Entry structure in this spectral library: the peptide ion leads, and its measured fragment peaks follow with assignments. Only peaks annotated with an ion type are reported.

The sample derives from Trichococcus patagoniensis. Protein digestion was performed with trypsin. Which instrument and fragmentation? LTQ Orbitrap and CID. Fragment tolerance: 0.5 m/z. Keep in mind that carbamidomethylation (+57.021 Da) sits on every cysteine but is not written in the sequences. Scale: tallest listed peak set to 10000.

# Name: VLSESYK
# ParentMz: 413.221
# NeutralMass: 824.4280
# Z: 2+
#mass	Intensity	ion
185.2	747	a2
212.9	2139	b2
300.1	121	b3
404.1	5112	p-H2O++
595.3	103	y5-H2O
613.3	10000	y5
708.2	258	y6-H2O
726.2	959	y6
END
Confidence: 99%